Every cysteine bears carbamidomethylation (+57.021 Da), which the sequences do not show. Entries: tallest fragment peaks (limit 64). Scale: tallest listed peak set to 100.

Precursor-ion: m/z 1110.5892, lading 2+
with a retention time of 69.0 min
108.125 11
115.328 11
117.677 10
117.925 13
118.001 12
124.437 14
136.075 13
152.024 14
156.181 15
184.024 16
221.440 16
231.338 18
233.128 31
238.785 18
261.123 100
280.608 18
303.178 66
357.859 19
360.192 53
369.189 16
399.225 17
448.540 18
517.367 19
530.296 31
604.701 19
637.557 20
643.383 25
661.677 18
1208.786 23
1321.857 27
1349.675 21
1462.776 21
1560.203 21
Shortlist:
1. (+26.02)-SFVIGLDLGGTNSVFGIVDQR, 40%
2. none of these, 60%
Fragment ions:
233.128: a(2)+
261.123: b(2)+
303.178: y(2)+
360.192: b(3)+
399.225: internal-IGLD
530.296: b(5)+
643.383: b(6)+
1349.675: y(13)+
1462.776: y(14)+

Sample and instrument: The material is from Prevotella intermedia ATCC 25611 = DSM 20706. Experimental condition: strain: ATCC 25611; medium: brain-heart infusion and tryptic soy broth with hemin, vitamin K and cysteine; time: 24 h growth. Peptides were generated by digestion with trypsin. The spectra were recorded on Orbitrap Fusion Lumos.